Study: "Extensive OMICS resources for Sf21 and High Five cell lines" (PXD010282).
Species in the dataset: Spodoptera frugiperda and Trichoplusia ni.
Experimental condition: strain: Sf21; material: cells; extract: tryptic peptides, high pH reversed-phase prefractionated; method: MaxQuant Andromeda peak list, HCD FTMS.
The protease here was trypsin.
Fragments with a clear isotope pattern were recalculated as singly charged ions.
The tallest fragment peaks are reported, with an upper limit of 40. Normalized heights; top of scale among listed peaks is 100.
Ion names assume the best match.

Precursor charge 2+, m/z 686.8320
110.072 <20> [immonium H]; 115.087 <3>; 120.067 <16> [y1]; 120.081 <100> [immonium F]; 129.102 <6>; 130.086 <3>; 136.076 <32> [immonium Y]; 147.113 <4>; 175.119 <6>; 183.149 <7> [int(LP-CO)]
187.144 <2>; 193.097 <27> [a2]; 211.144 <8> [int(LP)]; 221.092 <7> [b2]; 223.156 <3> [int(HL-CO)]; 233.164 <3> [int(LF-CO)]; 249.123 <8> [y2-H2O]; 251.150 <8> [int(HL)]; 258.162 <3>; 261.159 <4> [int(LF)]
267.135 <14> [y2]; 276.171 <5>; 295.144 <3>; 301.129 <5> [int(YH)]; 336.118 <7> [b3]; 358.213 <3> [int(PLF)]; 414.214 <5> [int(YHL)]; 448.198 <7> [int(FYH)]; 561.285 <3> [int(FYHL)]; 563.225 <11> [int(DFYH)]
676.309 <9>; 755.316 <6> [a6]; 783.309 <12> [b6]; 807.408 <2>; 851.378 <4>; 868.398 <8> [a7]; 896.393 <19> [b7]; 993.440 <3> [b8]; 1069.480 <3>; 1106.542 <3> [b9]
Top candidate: GYDFYHLPLFT, 0.99
PTMs: none
Formula: C69H89N13O17
Bond coverage: 7 of 10
Precursor neutral mass: 1371.649 Da
Residues whose order the peaks leave open: G1-Y2, F4-H6